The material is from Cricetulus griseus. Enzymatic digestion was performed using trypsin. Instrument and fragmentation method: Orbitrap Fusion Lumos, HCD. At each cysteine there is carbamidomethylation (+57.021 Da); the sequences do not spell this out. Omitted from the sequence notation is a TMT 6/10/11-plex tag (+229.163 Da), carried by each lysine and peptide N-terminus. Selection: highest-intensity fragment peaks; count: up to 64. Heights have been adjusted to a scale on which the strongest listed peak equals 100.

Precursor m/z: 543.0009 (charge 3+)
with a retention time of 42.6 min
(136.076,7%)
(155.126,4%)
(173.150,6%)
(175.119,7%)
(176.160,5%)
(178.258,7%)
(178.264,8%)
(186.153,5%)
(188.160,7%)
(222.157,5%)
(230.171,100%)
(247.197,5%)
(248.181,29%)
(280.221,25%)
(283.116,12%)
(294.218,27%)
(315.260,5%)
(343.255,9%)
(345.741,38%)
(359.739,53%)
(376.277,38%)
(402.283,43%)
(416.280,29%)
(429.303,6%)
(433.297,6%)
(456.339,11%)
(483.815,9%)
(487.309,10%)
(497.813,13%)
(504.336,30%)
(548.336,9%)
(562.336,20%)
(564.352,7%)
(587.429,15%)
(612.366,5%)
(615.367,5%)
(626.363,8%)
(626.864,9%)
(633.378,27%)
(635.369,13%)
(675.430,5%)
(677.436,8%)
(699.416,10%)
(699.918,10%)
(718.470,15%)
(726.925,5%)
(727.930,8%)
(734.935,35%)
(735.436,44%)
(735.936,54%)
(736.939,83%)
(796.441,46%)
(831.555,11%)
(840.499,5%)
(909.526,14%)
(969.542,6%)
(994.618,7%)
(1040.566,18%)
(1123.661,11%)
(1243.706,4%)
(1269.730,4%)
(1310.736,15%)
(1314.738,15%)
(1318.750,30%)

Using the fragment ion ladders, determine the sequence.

Precursor m/z = 543.0009, charge = 3+, neutral mass = 1625.981 Da.

y ladder, read from the C-terminal end, beginning with water plus a proton (19.018):
y1 376.277: +357.259 = K(+229.16)
y2 504.336: +128.059 = Q
y3 633.378: +129.042 = E
y4 796.441: +163.063 = Y
y5 909.526: +113.085 = L/I
y6 1040.566: +131.040 = M
From the end of the y ladder to the whole peptide (MH+): 586.42 = K(+229.16) with the terminal +229.16

Reading the b ions from the N-terminus, with a proton (1.007) as the start:
b1 587.429: +586.422 = K(+229.16) with the terminal +229.16
b2 718.470: +131.041 = M
b3 831.555: +113.085 = L/I
b4 994.618: +163.063 = Y
b5 1123.661: +129.043 = E
Beyond the last b ion, up to the whole peptide (MH+, less water): 485.32 = perhaps K(+229.16) + Q (order unknown)

The match is KMIYEQK (calculated mass 1625.978 Da). Telling L from I takes more than these masses.

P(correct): 99%
Peaks accounted for: {"376.277": "y1", "504.336": "y2", "633.378": "y3", "796.441": "y4", "909.526": "y5", "1040.566": "y6", "587.429": "b1", "294.218": "b1^2", "718.470": "b2", "359.739": "b2^2", "831.555": "b3", "416.280": "b3^2", "994.618": "b4", "497.813": "b4^2", "1123.661": "b5", "562.336": "b5^2", "626.363": "b6^2", "487.309": "y2-17", "615.367": "y3-18", "136.076": "imm(Y)", "230.171": "tag ion", "626.864": "b6^2 M+1"}